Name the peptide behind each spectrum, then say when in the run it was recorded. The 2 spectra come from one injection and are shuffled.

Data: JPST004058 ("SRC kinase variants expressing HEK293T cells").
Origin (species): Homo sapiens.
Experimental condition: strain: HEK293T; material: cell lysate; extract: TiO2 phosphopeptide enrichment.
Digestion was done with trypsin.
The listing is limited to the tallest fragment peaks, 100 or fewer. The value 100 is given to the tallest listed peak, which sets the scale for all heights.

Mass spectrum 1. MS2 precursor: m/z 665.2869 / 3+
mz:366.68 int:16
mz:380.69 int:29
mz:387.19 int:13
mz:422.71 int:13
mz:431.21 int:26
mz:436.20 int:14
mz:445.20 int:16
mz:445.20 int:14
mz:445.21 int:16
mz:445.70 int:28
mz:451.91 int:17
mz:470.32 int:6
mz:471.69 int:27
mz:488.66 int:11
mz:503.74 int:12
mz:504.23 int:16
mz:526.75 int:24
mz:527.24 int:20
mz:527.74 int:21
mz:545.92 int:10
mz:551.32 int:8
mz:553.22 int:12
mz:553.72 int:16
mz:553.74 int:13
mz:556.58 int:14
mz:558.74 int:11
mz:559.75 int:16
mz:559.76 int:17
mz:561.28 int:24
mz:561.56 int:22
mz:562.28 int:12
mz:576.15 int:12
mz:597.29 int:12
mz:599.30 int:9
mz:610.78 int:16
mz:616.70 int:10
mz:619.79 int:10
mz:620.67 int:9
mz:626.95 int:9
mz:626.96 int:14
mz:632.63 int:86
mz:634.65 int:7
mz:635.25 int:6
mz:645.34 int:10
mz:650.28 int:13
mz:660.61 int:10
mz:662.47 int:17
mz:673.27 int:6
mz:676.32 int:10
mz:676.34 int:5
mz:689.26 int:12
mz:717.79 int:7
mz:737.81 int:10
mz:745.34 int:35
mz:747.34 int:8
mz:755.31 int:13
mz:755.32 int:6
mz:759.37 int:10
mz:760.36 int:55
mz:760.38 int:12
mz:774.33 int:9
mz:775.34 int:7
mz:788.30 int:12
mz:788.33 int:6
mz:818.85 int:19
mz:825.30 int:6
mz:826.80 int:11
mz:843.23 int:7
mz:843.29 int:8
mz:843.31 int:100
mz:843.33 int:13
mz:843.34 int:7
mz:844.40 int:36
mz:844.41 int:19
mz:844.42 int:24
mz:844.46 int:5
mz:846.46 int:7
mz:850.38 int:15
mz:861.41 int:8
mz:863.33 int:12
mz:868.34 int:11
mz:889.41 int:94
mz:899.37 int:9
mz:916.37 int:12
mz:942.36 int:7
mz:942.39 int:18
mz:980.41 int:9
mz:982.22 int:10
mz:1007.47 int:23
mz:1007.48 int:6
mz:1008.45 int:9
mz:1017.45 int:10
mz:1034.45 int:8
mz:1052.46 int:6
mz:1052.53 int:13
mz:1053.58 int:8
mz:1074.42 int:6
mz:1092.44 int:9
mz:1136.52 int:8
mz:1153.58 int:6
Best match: PVRDEYEYVS[Phospho]DDGELK (prob. 99%)
Ion assignments: 380.69 b6^2, 422.71 y8-98^2, 436.20 b7-18^2, 445.20 b7^2, 471.69 y8^2, 504.23 y9-98^2, 526.75 b8^2, 553.22 y9^2, 553.72 y9^2 M+1, 561.28 y5, 597.29 b5, 610.78 b10-98^2, 632.63 precursor-98^3, 650.28 y11-98^2, 676.32 y6, 745.34 y7-98, 760.36 b6, 818.85 b14-98^2, 825.30 y7-18, 843.31 y7, 844.41 y8-98, 850.38 y14-98^2, 861.41 a7, 889.41 b7, 899.37 y14^2, 942.39 y8, 1007.47 y9-98, 1034.45 b8-18, 1052.46 b8, 1136.52 y10-98
Eluted at 26.4 min

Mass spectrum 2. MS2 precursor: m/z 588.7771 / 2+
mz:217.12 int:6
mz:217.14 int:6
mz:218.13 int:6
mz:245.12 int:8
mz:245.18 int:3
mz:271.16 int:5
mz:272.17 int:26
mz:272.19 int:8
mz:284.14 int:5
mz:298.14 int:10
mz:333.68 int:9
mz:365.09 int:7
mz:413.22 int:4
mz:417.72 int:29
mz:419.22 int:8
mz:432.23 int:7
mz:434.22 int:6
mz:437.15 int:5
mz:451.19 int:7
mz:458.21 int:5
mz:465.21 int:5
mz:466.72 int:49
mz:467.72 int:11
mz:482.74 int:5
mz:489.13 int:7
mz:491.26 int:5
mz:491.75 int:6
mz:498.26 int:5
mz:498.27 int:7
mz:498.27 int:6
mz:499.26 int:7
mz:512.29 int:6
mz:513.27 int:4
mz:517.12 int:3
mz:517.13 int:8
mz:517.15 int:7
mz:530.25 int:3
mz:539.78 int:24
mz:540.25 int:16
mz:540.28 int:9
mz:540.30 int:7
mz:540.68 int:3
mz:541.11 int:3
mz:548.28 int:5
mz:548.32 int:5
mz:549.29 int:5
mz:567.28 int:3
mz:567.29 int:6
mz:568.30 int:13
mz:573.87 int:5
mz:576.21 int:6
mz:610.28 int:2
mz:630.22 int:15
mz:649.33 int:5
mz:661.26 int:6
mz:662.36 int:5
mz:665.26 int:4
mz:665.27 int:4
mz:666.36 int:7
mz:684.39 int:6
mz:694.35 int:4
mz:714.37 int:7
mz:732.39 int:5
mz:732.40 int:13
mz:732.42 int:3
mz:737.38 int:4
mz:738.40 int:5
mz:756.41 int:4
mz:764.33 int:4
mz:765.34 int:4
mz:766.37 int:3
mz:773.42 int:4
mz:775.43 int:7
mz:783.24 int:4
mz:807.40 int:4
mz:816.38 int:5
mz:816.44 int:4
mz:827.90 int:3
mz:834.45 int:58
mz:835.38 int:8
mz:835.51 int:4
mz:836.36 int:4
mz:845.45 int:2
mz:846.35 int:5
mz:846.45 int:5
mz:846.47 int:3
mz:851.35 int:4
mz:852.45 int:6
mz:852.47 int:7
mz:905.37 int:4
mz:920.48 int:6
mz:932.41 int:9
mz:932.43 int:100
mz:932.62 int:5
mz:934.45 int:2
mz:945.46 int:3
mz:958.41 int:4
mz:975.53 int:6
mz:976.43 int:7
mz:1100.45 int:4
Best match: PFPAVS[Phospho]PEPR (prob. 99%)
Ion assignments: 217.14 a2, 272.17 y2, 284.14 y5-98^2, 333.68 y6-98^2, 413.22 b4, 417.72 y8-98^2, 466.72 y8^2, 491.26 y9-98^2, 498.27 y4, 512.29 b5, 539.78 precursor-98^2, 540.25 y9^2, 567.29 y5-98, 661.26 b6-18, 665.27 y5, 666.36 y6-98, 737.38 y7-98, 764.33 y6, 765.34 y6 M+1, 807.40 b8-98, 834.45 y8-98, 835.38 y7, 905.37 b8, 932.43 y8
Eluted at 30.9 min